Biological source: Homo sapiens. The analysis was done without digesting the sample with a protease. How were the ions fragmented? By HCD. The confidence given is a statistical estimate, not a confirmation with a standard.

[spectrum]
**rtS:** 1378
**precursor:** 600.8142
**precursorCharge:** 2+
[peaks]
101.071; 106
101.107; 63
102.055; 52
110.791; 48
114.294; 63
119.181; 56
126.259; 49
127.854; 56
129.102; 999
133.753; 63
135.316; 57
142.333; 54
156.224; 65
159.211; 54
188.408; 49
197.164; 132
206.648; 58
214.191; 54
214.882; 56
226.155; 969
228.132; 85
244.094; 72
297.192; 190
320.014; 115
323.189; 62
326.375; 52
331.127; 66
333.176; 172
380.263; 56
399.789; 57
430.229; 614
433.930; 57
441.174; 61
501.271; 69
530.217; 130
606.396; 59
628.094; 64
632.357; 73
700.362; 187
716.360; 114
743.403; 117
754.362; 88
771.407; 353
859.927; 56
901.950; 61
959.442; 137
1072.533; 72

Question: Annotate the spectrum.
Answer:
| m/z | ion |
|---|---|
| 333.18 | y3 +KAD |
| 430.23 | y4 +P |
| 501.27 | y5 +A |
| 716.36 | y7 +SQ |
| 959.44 | y9 +NE |
| 1072.53 | y10 +L |
| 700.36 | b6 |
| 771.41 | b7 +A |
| 754.36 | b7-NH3 |
| 101.11 | a1 |
| 214.19 | a2 |
| 743.40 | a7 |
| 297.19 | int APK |
| 331.13 | int NES |
| 101.07 | imm Q |
| 102.06 | imm E |

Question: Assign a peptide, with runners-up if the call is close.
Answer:
1) KLNESQAPKAD (confidence 0.99)

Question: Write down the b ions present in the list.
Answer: b6 and b7.

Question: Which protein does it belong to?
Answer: Immunoglobulin G-binding protein A (spa, P38507, Staphylococcus aureus), residues 145 to 155.

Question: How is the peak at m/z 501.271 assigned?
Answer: Ion y5 is the peak at m/z 501.271: the last 5 residues (APKAD), charge 1+.

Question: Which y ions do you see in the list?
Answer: y3, y4, y5, y7, y9 and y10.